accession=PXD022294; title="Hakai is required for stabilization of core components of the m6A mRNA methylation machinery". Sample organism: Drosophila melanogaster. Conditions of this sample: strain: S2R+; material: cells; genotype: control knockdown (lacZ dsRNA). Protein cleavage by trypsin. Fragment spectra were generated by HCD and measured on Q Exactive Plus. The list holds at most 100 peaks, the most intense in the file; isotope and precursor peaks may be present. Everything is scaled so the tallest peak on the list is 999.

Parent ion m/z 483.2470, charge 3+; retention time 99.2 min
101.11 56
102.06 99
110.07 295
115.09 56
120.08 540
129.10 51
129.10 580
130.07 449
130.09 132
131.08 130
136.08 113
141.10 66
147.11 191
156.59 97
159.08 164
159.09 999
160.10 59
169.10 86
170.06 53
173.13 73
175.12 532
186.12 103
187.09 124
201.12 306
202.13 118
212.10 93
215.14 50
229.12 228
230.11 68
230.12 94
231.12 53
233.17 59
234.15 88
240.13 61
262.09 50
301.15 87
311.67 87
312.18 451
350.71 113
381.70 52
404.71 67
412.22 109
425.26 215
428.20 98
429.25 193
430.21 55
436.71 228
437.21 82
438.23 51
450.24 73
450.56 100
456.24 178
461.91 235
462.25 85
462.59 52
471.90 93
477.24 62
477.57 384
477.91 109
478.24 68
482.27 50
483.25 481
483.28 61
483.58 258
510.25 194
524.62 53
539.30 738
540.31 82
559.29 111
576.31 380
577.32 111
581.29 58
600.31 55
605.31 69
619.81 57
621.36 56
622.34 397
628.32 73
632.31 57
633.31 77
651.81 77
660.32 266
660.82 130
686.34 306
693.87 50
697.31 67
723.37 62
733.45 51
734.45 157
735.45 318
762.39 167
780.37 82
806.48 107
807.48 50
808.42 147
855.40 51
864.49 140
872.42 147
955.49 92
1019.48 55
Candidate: KGTAAFWM[Oxidation]NLHR
Conf.: confident
Could also be: -
PTMs: oxidation on M8
Calculated monoisotopic mass: 1446.7190 Da
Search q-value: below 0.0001
Protein match: procollagen-proline 4-dioxygenase (PH4alphaEFB, Q9VA69)
Location: 490-501
Organism: Drosophila melanogaster
Neutral mass: 1446.719 Da
Assignments: 101.11 -> a1, 110.07 -> imm H, 120.08 -> imm F, 131.08 -> internal-GT-CO, 156.59 -> y2^2, 159.08 -> internal-GT, 159.09 -> imm W, 160.10 -> imm W M+1, 169.10 -> b2-NH3, 175.12 -> y1, 186.12 -> b2, 212.10 -> internal-GTA-H2O, 230.11 -> internal-GTA, 262.09 -> internal-M[Oxidation]N, 301.15 -> internal-GTAA, 312.18 -> y2, 381.70 -> b7^2, 404.71 -> y6-CH4SO^2, 412.22 -> b5-NH3, 425.26 -> y3, 428.20 -> y6-NH3^2, 429.25 -> b5, 436.71 -> y6^2, 437.21 -> y6^2 M+1, 461.91 -> precursor-CH4SO^3, 462.25 -> precursor-CH4SO^3 M+1, 462.59 -> precursor-CH4SO^3 M+2, 477.24 -> precursor-H2O^3, 477.57 -> precursor-NH3^3, 477.91 -> precursor-NH3^3 M+1, 478.24 -> precursor-NH3^3 M+2, 483.25 -> precursor^3, 483.58 -> precursor^3 M+1, 510.25 -> y7^2, 539.30 -> y4, 540.31 -> y4 M+1, 559.29 -> b6-NH3, 576.31 -> b6, 577.32 -> b6 M+1, 581.29 -> y9^2, 622.34 -> y5-CH4SO, 628.32 -> y11-CH4SO^2, 651.81 -> y11-NH3^2, 660.32 -> y11^2, 660.82 -> y11^2 M+1, 686.34 -> y5, 762.39 -> b7, 808.42 -> y6-CH4SO, 855.40 -> y6-NH3, 872.42 -> y6, 955.49 -> y7-CH4SO, 1019.48 -> y7